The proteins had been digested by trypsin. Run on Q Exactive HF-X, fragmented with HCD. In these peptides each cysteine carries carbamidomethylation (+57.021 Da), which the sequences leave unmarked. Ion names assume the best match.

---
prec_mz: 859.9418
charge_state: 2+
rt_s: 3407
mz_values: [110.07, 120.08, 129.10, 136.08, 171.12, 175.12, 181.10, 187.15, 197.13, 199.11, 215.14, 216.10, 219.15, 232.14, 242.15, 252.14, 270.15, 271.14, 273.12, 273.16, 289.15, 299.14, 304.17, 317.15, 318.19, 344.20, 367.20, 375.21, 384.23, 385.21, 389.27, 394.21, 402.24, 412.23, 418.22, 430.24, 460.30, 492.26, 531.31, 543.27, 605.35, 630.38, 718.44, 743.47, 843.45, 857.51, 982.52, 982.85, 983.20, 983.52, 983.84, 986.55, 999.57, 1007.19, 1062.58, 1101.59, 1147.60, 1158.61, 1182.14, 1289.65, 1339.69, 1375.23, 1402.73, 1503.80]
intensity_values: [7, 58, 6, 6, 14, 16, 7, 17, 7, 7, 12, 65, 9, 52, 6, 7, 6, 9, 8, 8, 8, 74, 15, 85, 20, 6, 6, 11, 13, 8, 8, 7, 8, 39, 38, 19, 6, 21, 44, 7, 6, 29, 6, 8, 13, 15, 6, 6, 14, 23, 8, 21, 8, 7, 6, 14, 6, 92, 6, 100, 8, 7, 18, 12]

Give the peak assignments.
m/z 175.12: y1
m/z 187.15: internal TI-CO
m/z 197.13: internal TI-H2O
m/z 215.14: internal TI
m/z 216.10: b2
m/z 232.14: y2
m/z 289.15: a3
m/z 299.14: b3-H2O
m/z 317.15: b3
m/z 402.24: a4
m/z 412.23: b4-H2O
m/z 418.22: y3
m/z 430.24: b4
m/z 531.31: y4
m/z 543.27: b5-H2O
m/z 630.38: y5
m/z 743.47: y6
m/z 857.51: y7
m/z 986.55: y8
m/z 1101.59: y9
m/z 1158.61: y10
m/z 1289.65: y11
m/z 1402.73: y12

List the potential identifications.
TNTIMGDENIVLWGR
How sure: secure

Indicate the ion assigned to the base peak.
The ion y11 gives the peak at m/z 1289.65; it corresponds to the last 11 residues (MGDENIVLWGR), charge 1+.

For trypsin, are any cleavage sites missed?
The peptide contains none.

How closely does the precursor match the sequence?
m/z calculated: 859.9302. Resulting error: +13.5 ppm.